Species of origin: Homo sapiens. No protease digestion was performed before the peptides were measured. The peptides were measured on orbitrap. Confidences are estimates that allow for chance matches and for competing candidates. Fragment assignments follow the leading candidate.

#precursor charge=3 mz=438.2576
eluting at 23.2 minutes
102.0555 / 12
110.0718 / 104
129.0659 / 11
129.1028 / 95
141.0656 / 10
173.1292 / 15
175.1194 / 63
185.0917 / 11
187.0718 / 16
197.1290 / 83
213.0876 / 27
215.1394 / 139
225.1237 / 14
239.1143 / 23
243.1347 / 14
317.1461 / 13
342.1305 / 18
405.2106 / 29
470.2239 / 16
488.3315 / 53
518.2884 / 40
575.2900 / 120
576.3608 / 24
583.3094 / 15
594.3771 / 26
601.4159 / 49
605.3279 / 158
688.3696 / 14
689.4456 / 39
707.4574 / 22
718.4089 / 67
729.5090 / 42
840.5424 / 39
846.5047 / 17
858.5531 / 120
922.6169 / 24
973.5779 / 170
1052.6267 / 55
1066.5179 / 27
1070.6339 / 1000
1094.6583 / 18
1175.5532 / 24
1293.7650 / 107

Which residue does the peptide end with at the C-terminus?
Residue: arginine (R).

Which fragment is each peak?
175.12 y1 +R
488.33 y4 +GKK
601.42 y5 +I
729.51 y6 +K
858.55 y7 +E
973.58 y8 +D
1070.63 y9 +P
243.13 b2 +EL
840.54 y7-H2O
1052.63 y9-H2O
225.12 b2-H2O
102.06 a1
215.14 a2
185.09 internal PD-CO
213.09 internal PD
342.13 internal PDE
470.22 internal PDEK
583.31 internal PDEKI

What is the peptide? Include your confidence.
ELPDEKIGKKR, 0.99